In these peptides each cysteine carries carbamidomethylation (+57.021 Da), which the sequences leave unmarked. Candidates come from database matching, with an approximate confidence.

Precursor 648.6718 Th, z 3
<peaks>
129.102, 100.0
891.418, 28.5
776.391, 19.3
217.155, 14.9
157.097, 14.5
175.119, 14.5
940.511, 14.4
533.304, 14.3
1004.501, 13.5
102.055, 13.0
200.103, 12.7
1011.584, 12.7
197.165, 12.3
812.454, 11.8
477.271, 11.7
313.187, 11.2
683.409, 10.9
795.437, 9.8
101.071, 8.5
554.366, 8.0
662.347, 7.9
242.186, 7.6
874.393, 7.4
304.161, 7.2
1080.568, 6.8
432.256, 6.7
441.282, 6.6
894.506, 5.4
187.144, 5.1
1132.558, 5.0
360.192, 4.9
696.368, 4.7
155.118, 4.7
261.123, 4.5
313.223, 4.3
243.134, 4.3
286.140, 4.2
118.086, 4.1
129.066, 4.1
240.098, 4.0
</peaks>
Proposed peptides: {"KIAQLEEQLDNETKER": "99%"}
Modifications: none
Elemental formula: C81H138N24O31
Mass error: -1.2 ppm
Cleavages seen: 14 of 15
Observed mass: 1942.994 Da
Order taken from the database: K1-I2
Interpreted peaks:
* 891.418 = y(7)
* 776.391 = y(6)
* 175.119 = y(1)
* 940.511 = b(8)
* 533.304 = y(4)
* 1004.501 = y(8)
* 102.055 = imm(E)
* 200.103 = internal AQ
* 812.454 = b(7)
* 313.187 = internal IAQ
* 683.409 = b(6)
* 101.071 = imm(Q)
* 554.366 = b(5)
* 662.347 = y(5)
* 242.186 = b(2)
* 874.393 = y(7)-NH3
* 304.161 = y(2)
* 432.256 = y(3)
* 441.282 = b(4)
* 1132.558 = y(9)
* 313.223 = b(3)
* 243.134 = internal LE

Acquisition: The analysed material came from Homo sapiens. Experimental condition: clinical group: histologically normal; time: adult; material: B cells; extract: basic reversed-phase peptide fractionation; method: basic reversed-phase fractionation, LTQ Orbitrap Velos; fraction: 17. Ions fragmented via HCD.